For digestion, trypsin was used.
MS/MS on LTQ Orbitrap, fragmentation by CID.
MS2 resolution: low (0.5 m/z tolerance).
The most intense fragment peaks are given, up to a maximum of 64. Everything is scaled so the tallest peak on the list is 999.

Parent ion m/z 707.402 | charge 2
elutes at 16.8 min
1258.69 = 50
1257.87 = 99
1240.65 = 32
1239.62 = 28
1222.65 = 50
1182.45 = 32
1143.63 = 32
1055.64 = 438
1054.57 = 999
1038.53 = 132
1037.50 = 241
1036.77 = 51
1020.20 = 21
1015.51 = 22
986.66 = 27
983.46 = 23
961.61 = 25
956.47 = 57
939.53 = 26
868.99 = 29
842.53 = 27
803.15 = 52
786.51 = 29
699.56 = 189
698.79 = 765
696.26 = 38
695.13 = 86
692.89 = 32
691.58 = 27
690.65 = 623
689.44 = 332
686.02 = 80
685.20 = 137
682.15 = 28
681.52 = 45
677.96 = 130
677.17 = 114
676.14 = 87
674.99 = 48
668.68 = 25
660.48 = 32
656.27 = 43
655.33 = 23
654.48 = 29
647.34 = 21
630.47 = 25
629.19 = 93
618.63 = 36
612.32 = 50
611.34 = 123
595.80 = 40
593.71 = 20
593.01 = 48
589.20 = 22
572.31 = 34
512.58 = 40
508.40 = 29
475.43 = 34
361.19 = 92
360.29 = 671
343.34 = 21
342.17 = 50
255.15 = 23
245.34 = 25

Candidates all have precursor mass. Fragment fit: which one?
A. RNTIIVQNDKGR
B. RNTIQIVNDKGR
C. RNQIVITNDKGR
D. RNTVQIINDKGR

It's C: RNQIVITNDKGR.

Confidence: secure, 99%
Fragment ions: 1054.57: b9+ | 698.79: prec-H2O++ | 360.29: y3+ | 690.65: y6+ | 1055.64: b9+ isotope | 1037.50: b9-NH3+ | 1038.53: b9-NH3+ isotope | 611.34: b5+ | 1257.87: y11+ | 629.19: y11++ | 361.19: y3+ isotope | 612.32: b5+ isotope | 342.17: y3-H2O+ | 1258.69: y11+ isotope | 1222.65: b11-NH3+ | 475.43: y4+ | 1240.65: y11-NH3+ | 1143.63: y10+ | 786.51: y7-NH3+ | 508.40: y9++ | 691.58: y6+ isotope | 939.53: b8+ | 589.20: y5+ | 1015.51: y9+